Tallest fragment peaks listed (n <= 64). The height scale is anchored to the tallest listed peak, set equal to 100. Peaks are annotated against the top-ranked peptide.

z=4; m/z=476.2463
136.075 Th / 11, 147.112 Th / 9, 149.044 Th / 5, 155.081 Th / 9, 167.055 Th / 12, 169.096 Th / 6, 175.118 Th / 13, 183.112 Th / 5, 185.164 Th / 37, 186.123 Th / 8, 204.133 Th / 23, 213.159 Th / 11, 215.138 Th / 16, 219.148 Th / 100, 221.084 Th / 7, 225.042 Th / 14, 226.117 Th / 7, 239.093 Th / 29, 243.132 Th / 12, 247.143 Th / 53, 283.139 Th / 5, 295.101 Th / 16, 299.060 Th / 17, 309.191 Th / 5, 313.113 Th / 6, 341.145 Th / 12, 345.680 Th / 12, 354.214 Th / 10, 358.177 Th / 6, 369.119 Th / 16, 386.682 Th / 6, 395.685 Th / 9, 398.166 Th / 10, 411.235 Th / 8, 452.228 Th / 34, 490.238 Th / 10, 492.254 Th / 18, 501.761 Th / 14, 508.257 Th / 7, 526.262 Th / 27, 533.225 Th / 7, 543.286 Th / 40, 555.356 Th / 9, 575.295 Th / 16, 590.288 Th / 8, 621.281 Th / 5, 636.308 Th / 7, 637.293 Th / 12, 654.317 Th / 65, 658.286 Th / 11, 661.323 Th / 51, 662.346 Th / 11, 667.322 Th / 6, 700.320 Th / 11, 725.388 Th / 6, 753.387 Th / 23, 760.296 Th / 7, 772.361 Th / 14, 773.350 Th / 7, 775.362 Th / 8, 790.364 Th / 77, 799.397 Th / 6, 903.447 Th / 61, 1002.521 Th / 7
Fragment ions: 219.148 (int(VF-CO)), 790.364 (y(7)), 654.317 (b(7)), 903.447 (y(8)), 247.143 (int(VF)), 661.323 (y(6)), 185.164 (int(VI-CO)), 452.228 (y(8)^2), 526.262 (b(6)), 753.387 (b(8)), 204.133 (y(2)), 215.138 (int(IE-CO)), 575.295 (y(10)^2), 501.761 (y(9)^2), 772.361 (y(7)-H2O), 637.293 (b(7)-NH3), 341.145 (int(PAGD)), 243.132 (int(IE)), 213.159 (int(VI)), 354.214 (b(4)), 147.112 (y(1)), 155.081 (int(GP)), 395.685 (y(7)^2), 411.235 (b(5)), 186.123 (b(2)), 590.288 (y(5)), 636.308 (b(7)-H2O), 508.257 (b(6)-H2O), 773.350 (y(7)-NH3), 1002.521 (y(9)), 226.117 (int(GPA)), 386.682 (y(7)-H2O^2), 725.388 (a(8)), 169.096 (b(2)-NH3), 283.139 (int(GPAG))
Assignment: KGPAGDQVFVIEADRDGK
Chance of being right: 99%
Modified residues: none | Elemental formula: C82H132N24O28 | Precursor error: -4.3 ppm | Share of listed intensity explained: 70% | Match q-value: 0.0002 | Protein: Putative RND efflux system, membrane fusion protein (NITMOv2_0021, A0A0K2G6B4) | Species: Nitrospira moscoviensis

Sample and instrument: Sample: Nitrospira moscoviensis. The sample: run type: fraction series; strain: M-1; genome: NZ_CP011801.1; material: cells; medium: NOB mineral salts medium with nitrite; setting: membrane bioreactor, steady state; extract: soluble protein fraction, high pH reversed-phase fractionated; fraction: high pH fraction 3. Digestion protease: trypsin. Tandem mass spectra were obtained on Q Exactive.